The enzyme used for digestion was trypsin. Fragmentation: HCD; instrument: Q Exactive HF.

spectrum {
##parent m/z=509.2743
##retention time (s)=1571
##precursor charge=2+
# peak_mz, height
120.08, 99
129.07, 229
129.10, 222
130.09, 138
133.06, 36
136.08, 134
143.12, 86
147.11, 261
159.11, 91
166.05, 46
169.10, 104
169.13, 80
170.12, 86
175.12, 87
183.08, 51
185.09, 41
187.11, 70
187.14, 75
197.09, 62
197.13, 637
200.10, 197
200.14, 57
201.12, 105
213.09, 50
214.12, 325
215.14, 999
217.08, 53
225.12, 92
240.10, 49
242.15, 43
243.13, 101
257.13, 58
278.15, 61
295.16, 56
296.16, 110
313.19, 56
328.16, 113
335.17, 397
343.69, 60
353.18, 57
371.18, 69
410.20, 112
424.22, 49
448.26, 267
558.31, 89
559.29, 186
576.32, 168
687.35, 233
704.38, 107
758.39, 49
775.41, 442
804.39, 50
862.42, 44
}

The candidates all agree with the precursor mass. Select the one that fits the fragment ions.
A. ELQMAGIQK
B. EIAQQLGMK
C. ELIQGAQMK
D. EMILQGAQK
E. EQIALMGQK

Best fit: B

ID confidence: very high, 99%
Assignments:
m/z 215.14: a2
m/z 775.41: y7
m/z 335.17: y3
m/z 448.26: y4
m/z 147.11: y1
m/z 687.35: y6-NH3
m/z 129.10: y1-H2O
m/z 200.10: int AQ
m/z 559.29: y5-NH3
m/z 576.32: y5
m/z 130.09: y1-NH3
m/z 328.16: int AQQ
m/z 296.16: b3-H2O
m/z 704.38: y6
m/z 243.13: b2
m/z 225.12: b2-H2O
m/z 278.15: y2
m/z 257.13: int QQ
m/z 313.19: int IAQ
m/z 758.39: y7-NH3
m/z 424.22: b4-H2O
m/z 242.15: int QL